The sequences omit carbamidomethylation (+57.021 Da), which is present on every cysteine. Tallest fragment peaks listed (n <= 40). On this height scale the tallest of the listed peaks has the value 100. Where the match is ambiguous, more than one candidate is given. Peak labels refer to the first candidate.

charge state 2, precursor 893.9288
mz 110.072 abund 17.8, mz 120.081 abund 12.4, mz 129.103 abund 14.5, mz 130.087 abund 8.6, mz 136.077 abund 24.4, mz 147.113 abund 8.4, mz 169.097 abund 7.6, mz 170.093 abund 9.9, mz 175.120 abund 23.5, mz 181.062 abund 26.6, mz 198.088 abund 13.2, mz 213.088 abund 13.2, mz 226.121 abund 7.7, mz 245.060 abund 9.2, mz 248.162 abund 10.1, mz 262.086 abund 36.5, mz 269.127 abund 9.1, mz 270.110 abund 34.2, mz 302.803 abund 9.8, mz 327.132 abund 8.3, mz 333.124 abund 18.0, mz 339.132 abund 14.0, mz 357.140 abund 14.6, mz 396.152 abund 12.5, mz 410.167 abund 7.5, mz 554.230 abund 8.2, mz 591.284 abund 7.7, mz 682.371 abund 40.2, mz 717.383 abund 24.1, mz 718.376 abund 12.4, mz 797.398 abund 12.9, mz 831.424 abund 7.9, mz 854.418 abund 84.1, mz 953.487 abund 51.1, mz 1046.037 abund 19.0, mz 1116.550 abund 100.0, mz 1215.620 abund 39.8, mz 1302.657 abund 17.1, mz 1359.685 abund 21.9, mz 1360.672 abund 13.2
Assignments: y1 175.120; y5 682.371; y6 797.398; y7 854.418; y8 953.487; y9 1116.550; y10 1215.620; y11 1302.657; y12 1359.685; b3-H2O 198.088; b5-H2O 410.167; int PD 213.088; int GPD 270.110; int GPDG 327.132; int SGPD 357.140; Imm-F 120.081; Imm-Y 136.077
Possible identities:
- ASGPDGSVYVGDFNFVR | high
Calculated mass: 1785.8322 Da | Bonds covered: 9 of 16 | Precursor neutral mass: 1785.843 Da | Specificity: one end was not made by the enzyme | Stretches of unproven order: A1-D5, F13-V16

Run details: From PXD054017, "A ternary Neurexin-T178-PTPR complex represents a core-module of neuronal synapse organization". The study covers Mus musculus and Rattus norvegicus. Peptides were produced with trypsin as the protease. MS2 fragmentation method: HCD.